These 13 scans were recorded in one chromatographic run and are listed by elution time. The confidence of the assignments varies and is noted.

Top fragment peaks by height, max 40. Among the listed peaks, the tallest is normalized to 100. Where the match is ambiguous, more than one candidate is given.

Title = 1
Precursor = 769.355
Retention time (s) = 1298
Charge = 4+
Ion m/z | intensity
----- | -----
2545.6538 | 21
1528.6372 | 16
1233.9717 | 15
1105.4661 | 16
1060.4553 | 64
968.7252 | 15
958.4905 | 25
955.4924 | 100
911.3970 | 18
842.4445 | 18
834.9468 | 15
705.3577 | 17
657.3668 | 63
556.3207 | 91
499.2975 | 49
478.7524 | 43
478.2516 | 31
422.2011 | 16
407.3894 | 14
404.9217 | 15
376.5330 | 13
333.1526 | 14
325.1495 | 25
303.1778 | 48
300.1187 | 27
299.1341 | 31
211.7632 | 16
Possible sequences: {"GP[+15.9949]PGPP[+15.9949]GPP[+15.9949]GSQGHTGHAGEP[+15.9949]GEP[+15.9949]GQTGPVGAR": "less likely", "GPP[+15.9949]GPP[+15.9949]GP[+15.9949]P[+15.9949]GSQGHTGHAGEPGEP[+15.9949]GQTGPVGAR": "less likely"}
Too few site-determining ions to place the modification firmly.
Marked peaks for the leading candidate: 299.1341 (internal-P[+15.9949]GQ), 300.1187 (internal-GEP[+15.9949]), 303.1778 (y3), 325.1495 (b4), 422.2011 (b5), 478.2516 (y10^2), 499.2975 (y5), 556.3207 (y6), 657.3668 (y7), 842.4445 (y9), 955.4924 (y10), 1060.4553 (b23^2)

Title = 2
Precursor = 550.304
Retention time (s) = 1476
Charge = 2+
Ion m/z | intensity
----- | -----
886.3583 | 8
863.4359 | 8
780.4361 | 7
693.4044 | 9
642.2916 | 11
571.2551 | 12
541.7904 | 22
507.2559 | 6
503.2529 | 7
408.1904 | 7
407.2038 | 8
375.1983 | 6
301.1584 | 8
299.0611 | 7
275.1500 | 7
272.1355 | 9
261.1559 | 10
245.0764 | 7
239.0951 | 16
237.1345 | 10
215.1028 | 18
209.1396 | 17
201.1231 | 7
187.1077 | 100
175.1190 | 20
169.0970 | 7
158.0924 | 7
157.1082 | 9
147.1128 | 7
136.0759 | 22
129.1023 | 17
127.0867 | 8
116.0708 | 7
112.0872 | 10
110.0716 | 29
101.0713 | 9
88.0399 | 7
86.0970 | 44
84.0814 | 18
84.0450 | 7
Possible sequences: {"RYSPPPIGGR": "more likely than not"}
Marked peaks: 86.0970 (imm(L/I)), 112.0872 (imm(R-17)), 136.0759 (imm(Y)), 157.1082 (y1-18), 158.0924 (y1-17), 175.1190 (y1), 272.1355 (y3-17), 301.1584 (b5^2), 407.2038 (b3), 541.7904 (precursor-17^2), 693.4044 (y7), 780.4361 (y8)

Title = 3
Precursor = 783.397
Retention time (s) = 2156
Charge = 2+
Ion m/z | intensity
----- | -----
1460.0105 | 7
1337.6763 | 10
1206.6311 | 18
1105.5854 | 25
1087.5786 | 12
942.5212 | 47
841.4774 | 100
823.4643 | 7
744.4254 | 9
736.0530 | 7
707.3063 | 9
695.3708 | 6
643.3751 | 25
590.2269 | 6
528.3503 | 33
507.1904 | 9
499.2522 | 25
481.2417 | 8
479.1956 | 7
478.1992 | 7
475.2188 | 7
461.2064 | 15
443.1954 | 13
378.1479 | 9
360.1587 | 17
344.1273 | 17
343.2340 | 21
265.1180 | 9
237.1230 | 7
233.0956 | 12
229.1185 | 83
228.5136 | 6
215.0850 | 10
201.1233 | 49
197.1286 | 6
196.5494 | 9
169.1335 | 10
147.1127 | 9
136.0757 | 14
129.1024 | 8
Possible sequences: {"VEMTYTPTN[+0.9840]GKPVK": "almost certain"}
Marked peaks: 129.1024 (y1-18), 136.0757 (imm(Y)), 147.1127 (y1), 169.1335 (internal-PV-28), 197.1286 (internal-PV), 201.1233 (a2), 215.0850 (internal-MT-18), 229.1185 (b2), 233.0956 (internal-MT), 237.1230 (internal-TY-28), 265.1180 (internal-TY), 343.2340 (y3), 360.1587 (b3), 443.1954 (b4-18), 461.2064 (b4), 499.2522 (internal-PTN[+0.9840]GK), 528.3503 (y5), 643.3751 (y6), 707.3063 (b6-18), 744.4254 (y7), 823.4643 (y8-18), 841.4774 (y8), 942.5212 (y9), 1087.5786 (y10-18), 1105.5854 (y10), 1206.6311 (y11), 1337.6763 (y12)

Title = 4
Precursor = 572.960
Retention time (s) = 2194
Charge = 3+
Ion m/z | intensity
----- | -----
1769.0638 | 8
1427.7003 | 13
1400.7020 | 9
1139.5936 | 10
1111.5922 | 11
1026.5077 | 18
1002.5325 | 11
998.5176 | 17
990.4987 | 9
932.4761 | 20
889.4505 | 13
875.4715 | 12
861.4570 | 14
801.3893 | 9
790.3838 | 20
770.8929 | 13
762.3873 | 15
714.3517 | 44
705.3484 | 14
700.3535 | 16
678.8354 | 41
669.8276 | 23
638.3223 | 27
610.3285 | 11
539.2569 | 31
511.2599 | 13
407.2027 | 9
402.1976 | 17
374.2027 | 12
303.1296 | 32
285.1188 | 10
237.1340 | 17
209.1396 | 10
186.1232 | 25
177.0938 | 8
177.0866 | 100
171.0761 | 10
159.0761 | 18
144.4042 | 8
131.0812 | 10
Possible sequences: {"STNVHVYSRPGASAISA": "almost certain"}
Marked peaks: 159.0761 (y2-18), 171.0761 (b2-18), 177.0866 (y2), 209.1396 (internal-VH-28), 237.1340 (internal-VH), 285.1188 (b3-18), 303.1296 (b3), 374.2027 (a4), 402.1976 (b4), 407.2027 (internal-YSR), 511.2599 (a5), 539.2569 (b5), 610.3285 (a6), 638.3223 (b6), 669.8276 (b13-18^2), 678.8354 (b13^2), 705.3484 (b14-18^2), 714.3517 (b14^2), 762.3873 (b15-17^2), 770.8929 (b15^2), 801.3893 (b7), 1026.5077 (b9-18), 1427.7003 (b14)

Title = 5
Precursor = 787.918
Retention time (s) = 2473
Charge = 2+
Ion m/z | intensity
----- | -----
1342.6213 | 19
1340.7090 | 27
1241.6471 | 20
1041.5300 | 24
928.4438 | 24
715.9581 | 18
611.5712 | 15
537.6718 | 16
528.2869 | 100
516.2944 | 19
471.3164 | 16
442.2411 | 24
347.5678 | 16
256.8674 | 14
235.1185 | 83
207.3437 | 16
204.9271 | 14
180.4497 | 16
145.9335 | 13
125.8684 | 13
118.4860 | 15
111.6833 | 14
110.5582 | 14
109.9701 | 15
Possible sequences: {"PHVSIITPSDPQQR": "highly likely"}
Marked peaks: 235.1185 (b2), 516.2944 (b5-18), 528.2869 (y4), 928.4438 (y8), 1041.5300 (y9), 1241.6471 (y11), 1340.7090 (y12)

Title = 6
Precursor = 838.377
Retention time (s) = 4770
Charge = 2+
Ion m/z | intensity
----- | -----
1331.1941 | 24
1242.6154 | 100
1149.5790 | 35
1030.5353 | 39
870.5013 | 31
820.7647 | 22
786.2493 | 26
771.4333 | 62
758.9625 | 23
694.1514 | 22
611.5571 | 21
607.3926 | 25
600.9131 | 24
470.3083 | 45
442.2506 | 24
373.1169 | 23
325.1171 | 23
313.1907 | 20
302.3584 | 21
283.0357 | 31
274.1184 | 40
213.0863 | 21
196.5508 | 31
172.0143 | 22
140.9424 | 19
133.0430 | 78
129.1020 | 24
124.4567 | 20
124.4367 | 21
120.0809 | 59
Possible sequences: {"SWC[+57.0215]PDC[+57.0215]VTAEPVVR": "highly likely"}
Marked peaks: 133.0430 (imm(C(cam))), 274.1184 (b2), 373.1169 (internal-C[+57.0215]PD), 470.3083 (y4), 771.4333 (y7), 870.5013 (y8), 1030.5353 (y9), 1242.6154 (y11)

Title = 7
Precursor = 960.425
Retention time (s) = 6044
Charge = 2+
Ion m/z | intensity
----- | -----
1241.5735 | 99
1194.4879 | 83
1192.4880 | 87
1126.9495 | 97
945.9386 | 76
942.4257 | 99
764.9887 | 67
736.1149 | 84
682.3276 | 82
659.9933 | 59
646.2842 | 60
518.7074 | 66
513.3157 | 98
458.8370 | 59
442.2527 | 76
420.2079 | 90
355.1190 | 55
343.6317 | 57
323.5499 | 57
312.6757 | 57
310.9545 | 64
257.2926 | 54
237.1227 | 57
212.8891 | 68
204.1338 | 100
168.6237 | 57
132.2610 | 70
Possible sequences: {"YTGNNEADLFNFNTN[+0.9840]GK": "more likely than not"}
Marked peaks: 204.1338 (y2), 237.1227 (a2), 420.2079 (y4), 942.4257 (y8), 1241.5735 (y11)

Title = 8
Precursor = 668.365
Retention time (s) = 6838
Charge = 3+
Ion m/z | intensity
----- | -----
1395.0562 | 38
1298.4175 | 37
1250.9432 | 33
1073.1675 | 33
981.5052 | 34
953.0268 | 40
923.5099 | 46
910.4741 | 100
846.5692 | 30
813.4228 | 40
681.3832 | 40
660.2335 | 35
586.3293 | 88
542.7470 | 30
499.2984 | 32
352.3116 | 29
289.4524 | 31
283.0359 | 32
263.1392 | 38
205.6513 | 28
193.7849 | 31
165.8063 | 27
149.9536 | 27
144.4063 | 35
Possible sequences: {"PLVIEEIEVAPPQANEVR": "highly likely"}
Marked peaks: 681.3832 (b6), 813.4228 (y7), 910.4741 (y8), 923.5099 (b8), 981.5052 (y9)

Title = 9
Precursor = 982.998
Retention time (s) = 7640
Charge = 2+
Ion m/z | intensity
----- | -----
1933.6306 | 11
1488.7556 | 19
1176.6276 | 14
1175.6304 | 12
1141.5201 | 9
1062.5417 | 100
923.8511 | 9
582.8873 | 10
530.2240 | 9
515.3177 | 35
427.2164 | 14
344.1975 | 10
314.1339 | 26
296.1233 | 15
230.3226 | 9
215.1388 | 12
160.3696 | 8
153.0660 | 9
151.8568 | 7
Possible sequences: {"LTFDPSEIPSFSEPTAVK": "highly likely"}
Marked peaks: 215.1388 (b2), 296.1233 (internal-PSE-18), 314.1339 (internal-PSE), 344.1975 (b3-18), 427.2164 (internal-PSEI), 515.3177 (y5), 1062.5417 (y10), 1175.6304 (y11), 1176.6276 (y11 isotope), 1488.7556 (y14)

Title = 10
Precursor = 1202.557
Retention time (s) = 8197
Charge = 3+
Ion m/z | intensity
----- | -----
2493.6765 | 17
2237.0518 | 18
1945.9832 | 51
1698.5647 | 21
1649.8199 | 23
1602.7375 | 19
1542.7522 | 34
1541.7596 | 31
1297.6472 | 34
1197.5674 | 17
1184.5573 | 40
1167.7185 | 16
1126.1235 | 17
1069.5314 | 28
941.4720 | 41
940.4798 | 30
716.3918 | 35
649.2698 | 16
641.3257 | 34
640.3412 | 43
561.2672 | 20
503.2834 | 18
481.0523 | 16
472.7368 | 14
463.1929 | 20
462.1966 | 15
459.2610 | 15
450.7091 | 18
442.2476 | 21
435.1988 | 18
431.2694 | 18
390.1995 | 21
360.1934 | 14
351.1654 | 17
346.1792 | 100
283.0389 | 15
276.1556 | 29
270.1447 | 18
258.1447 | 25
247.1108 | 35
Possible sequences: {"TVSSGFGGGSGFGGGSGFGGGFELSSALDQSN[+0.9840]VHLNEK": "more likely than not", "TVSSGFGGGSGFGGGSGFGGGFELSSALDQ[+0.9840]SNVHLNEK": "less likely"}
Too few site-determining ions to place the modification firmly.
Marked peaks for the leading candidate: 258.1447 (y2-18), 270.1447 (b3-18), 276.1556 (y2), 390.1995 (y3), 503.2834 (y4), 561.2672 (b6-18), 640.3412 (y5), 941.4720 (y8), 1069.5314 (y9), 1184.5573 (y10), 1197.5674 (y23^2), 1297.6472 (y11), 1542.7522 (y14)

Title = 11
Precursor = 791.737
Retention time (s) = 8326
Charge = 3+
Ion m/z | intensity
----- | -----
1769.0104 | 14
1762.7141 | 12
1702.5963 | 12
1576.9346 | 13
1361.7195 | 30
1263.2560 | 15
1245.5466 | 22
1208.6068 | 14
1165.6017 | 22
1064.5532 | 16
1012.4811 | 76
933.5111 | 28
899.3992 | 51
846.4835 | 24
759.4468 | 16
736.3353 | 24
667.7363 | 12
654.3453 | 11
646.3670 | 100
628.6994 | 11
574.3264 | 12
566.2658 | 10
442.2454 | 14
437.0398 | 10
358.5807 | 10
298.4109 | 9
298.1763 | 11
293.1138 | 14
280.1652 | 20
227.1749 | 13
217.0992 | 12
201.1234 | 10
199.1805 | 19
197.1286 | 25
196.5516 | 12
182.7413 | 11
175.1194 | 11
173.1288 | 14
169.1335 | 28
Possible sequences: {"HN[+0.9840]GAQNLYIPVTMSSIPVFQR": "highly likely", "HNGAQN[+0.9840]LYIPVTMSSIPVFQR": "less likely"}
Too few site-determining ions to place the modification firmly.
Marked peaks for the leading candidate: 169.1335 (internal-PV-28), 173.1288 (internal-VT-28), 175.1194 (y1), 197.1286 (internal-PV), 201.1234 (internal-VT), 280.1652 (internal-PVT-18), 298.1763 (internal-PVT), 646.3670 (y5), 736.3353 (b7), 759.4468 (y6), 846.4835 (y7), 899.3992 (b8), 933.5111 (y8), 1012.4811 (b9), 1064.5532 (y9), 1165.6017 (y10), 1208.6068 (b11), 1361.7195 (y12)

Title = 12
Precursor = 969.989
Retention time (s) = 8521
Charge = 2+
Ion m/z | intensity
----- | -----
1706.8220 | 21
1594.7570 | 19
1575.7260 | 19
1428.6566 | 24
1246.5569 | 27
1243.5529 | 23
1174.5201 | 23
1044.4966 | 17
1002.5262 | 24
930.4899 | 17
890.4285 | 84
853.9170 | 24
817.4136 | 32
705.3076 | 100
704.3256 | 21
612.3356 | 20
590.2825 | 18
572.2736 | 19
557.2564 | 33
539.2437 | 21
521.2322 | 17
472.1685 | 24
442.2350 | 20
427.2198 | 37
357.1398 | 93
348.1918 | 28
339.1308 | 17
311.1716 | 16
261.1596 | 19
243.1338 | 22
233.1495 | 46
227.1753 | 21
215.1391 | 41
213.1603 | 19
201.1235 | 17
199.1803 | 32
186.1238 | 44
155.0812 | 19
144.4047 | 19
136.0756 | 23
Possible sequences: {"GKPSLEYDPGSDLSFLLT": "highly likely"}
Marked peaks: 136.0756 (imm(Y)), 186.1238 (b2), 215.1391 (y2-18), 233.1495 (y2), 348.1918 (internal-LSF), 357.1398 (internal-DPGS), 427.2198 (internal-PSLE), 557.2564 (internal-PGSDLS), 590.2825 (internal-PSLEY), 612.3356 (b6), 705.3076 (internal-PSLEYD), 853.9170 (b16^2), 890.4285 (b8), 1044.4966 (b10), 1246.5569 (b12), 1428.6566 (b14-18), 1575.7260 (b15-18), 1706.8220 (b16)

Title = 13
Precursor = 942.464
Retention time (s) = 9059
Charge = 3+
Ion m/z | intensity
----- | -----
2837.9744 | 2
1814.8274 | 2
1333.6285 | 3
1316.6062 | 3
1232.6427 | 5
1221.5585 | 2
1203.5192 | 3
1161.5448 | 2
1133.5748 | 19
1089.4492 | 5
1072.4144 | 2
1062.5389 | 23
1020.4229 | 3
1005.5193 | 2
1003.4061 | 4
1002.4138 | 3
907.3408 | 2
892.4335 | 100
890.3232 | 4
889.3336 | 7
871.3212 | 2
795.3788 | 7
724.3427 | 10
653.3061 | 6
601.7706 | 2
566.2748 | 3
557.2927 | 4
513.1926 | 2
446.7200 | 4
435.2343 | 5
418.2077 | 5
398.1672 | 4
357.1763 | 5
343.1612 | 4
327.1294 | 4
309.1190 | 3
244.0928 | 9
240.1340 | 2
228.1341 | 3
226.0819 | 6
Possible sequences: {"ENTADDNFLSLLNEVAGIP[+15.9949]AASMPYR as its M+1 isotope": "highly likely"}
Marked peaks: 226.0819 (b2-18), 228.1341 (internal-VAG), 244.0928 (b2), 327.1294 (b3-18), 343.1612 (internal-NEV), 357.1763 (internal-LNE), 398.1672 (b4-18), 418.2077 (y3-17), 435.2343 (y3), 513.1926 (b5-18), 566.2748 (y4), 653.3061 (y5), 724.3427 (y6), 795.3788 (y7), 889.3336 (b8-18), 907.3408 (b8), 1002.4138 (b9-18), 1003.4061 (b9-17), 1020.4229 (b9), 1089.4492 (b10-18), 1203.5192 (b11-17), 1316.6062 (b12-17), 1333.6285 (b12)

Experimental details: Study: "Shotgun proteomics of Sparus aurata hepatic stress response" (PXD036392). Species sampled: Sparus aurata. Sample details: material: liver; trial: hypoxia; time: 48 h. Digest: trypsin. Instrument used: Q Exactive.